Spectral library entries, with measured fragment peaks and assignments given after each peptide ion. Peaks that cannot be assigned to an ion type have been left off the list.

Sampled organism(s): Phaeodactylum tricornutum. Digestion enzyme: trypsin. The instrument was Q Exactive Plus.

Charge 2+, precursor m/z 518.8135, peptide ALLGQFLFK
Mz:84.045 y:2 assignment:Imm-Q-NH3
Mz:84.081 y:4 assignment:Imm-K-NH3
Mz:86.097 y:100 assignment:Imm-L/I
Mz:101.071 y:5 assignment:Imm-Q
Mz:120.081 y:10 assignment:Imm-F
Mz:129.102 y:7 assignment:y1-H2O
Mz:130.086 y:4 assignment:y1-NH3
Mz:143.118 y:1 assignment:int. LG-CO
Mz:147.113 y:9 assignment:y1
Mz:157.133 y:72 assignment:a2
Mz:171.113 y:2 assignment:int. LG
Mz:185.128 y:29 assignment:b2
Mz:186.087 y:7 assignment:int. GQ
Mz:199.180 y:4 assignment:int. LL-CO
Mz:227.175 y:2 assignment:int. LL
Mz:233.164 y:3 assignment:int. FL-CO
Mz:261.159 y:6 assignment:int. FL
Mz:276.133 y:1 assignment:int. QF
Mz:276.170 y:2 assignment:y2-H2O
Mz:294.181 y:14 assignment:y2
Mz:299.171 y:8 assignment:int. LGQ
Mz:333.155 y:14 assignment:int. GQF
Mz:389.218 y:1 assignment:int. QFL
Mz:407.264 y:7 assignment:y3
Mz:446.239 y:9 assignment:int. LGQF
Mz:554.332 y:6 assignment:y4
Mz:665.360 y:2 assignment:y5-NH3
Mz:682.391 y:2 assignment:y5
Mz:739.412 y:22 assignment:y6
Mz:852.495 y:17 assignment:y7
Reliability: 99%